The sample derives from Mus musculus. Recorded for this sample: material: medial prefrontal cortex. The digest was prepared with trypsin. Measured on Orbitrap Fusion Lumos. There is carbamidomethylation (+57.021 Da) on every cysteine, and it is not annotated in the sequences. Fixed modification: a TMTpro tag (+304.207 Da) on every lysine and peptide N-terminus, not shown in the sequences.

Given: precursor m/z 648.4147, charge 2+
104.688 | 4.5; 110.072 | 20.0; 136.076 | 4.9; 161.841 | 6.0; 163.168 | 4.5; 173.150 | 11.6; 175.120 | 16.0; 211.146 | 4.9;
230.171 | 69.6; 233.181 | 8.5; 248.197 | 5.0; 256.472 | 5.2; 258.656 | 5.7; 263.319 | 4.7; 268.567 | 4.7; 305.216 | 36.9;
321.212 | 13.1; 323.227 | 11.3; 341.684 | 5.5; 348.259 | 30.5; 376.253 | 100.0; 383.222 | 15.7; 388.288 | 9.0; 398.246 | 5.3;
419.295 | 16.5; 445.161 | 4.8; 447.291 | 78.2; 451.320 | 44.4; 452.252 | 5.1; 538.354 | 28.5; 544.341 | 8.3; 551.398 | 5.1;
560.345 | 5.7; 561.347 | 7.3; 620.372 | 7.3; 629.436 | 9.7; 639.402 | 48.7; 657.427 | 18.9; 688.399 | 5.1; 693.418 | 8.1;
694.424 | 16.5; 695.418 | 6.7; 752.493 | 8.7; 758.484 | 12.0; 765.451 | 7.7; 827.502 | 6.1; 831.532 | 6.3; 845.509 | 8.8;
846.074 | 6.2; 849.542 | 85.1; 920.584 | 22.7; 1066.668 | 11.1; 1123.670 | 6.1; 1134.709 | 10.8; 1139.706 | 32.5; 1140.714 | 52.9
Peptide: AAPLTSK (near certain)
Modifications: only the fixed ones | Matched intensity: 57% | Cleavages seen: 6 of 6 | Protein match: Cytoplasmic polyadenylation element-binding protein 3 (Cpeb3, Q7TN99) | Protein positions: 310-316 | Species: Mus musculus
Identified fragments: 451.320: y1, 538.354: y2, 639.402: y3, 752.493: y4, 849.542: y5, 920.584: y6, 376.253: b1, 447.291: b2, 544.341: b3, 657.427: b4, 758.484: b5, 845.509: b6, 831.532: y5-18, 827.502: b6-18, 348.259: a1, 419.295: a2, 629.436: a4, 211.146: internal PL, 305.216: whole tag